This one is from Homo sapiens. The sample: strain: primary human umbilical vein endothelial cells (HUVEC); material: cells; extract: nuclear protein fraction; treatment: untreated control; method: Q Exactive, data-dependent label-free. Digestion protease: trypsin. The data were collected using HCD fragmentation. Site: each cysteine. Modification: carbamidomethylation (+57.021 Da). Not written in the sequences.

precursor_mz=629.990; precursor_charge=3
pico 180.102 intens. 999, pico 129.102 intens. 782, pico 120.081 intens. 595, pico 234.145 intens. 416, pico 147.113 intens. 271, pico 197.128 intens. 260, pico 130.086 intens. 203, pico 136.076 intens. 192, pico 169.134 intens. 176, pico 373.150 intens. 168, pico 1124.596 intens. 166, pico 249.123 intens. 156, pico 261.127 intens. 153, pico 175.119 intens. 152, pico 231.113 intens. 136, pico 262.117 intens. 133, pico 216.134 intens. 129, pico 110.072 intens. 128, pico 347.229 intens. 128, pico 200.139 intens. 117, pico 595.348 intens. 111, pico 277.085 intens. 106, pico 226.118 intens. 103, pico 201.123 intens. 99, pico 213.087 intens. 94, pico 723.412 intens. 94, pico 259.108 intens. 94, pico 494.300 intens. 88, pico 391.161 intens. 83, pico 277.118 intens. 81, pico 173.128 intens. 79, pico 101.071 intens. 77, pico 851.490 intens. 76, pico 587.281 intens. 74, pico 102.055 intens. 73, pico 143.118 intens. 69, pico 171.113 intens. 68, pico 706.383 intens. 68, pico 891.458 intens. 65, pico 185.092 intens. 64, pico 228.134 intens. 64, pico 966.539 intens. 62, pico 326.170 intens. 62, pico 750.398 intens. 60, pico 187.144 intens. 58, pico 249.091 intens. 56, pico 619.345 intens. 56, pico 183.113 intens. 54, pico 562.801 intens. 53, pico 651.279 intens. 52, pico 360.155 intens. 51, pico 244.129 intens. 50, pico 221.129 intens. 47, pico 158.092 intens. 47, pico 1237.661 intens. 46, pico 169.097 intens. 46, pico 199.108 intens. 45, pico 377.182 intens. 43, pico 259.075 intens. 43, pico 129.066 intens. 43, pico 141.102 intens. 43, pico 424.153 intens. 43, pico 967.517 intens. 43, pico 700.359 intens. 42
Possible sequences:
1. LM[+15.9949]EFNLGTDKQTFLSK: 0.99
PTMs: oxidation on M2; Explained intensity: 53%; Cleavages seen: 11 of 15; Protein match: Exocyst complex component 5 (EXOC5, O00471); Protein positions: 321-336; Neutral mass: 1886.948 Da; Stretches of unproven order: L1-M2, E3-N5, G7-T8
Explained peaks:
immonium Q	101.07
immonium E	102.06
immonium F	120.08
y1-H2O	129.10
y1-NH3	130.09
y1	147.11
b2-CH4SO	197.13
y2-H2O	216.13
y2	234.15
b2	261.13
b3-CH4SO	326.17
y3	347.23
internal-EFN-H2O	373.15
internal-QTF	377.18
internal-EFN	391.16
internal-M[+15.9949]EF	424.15
y4	494.30
y10²⁺	562.80
b5-CH4SO	587.28
y5	595.35
y11²⁺	619.35
b5	651.28
y6-NH3	706.38
y6	723.41
y7	851.49
y8	966.54
y10	1124.60
y11	1237.66